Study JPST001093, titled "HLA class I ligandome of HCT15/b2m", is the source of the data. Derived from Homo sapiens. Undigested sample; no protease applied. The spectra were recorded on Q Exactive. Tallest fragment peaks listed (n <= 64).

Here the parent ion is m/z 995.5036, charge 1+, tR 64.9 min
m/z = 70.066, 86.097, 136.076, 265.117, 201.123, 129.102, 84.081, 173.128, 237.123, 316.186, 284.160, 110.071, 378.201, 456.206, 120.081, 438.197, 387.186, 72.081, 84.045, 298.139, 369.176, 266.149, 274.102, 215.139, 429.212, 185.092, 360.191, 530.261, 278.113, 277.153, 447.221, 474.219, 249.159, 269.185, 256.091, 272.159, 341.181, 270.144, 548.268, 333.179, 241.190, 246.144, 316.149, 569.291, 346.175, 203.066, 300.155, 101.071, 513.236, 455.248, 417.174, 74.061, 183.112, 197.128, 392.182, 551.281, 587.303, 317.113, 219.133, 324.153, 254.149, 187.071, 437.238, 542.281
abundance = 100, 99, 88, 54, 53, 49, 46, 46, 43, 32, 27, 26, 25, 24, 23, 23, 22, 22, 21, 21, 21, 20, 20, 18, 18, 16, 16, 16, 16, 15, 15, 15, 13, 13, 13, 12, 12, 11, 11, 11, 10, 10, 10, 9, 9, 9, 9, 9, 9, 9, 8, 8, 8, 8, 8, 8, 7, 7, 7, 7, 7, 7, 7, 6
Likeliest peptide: SLADSLYNL (confidence 99%)
Error: -0.8 ppm | Matched intensity: 36% | Source protein: Calmodulin-regulated spectrin-associated protein 2 (CAMSAP2, Q08AD1) | Location: 282-290 | Protein's organism: Homo sapiens | Stretches of unproven order: S1-L2, N8-L9
Peak labels:
- L/I immonium, 86.097
- Y immonium, 136.076
- b2, 201.123
- a2, 173.128
- b5-H2O, 456.206
- b4, 387.186
- int DSL-H2O, 298.139
- b4-H2O, 369.176
- int ADS, 274.102
- b5, 474.219
- int ADS-H2O, 256.091
- b3, 272.159
- y2, 246.144
- int DSL, 316.149
- b6-H2O, 569.291
- int LAD, 300.155
- b6, 587.303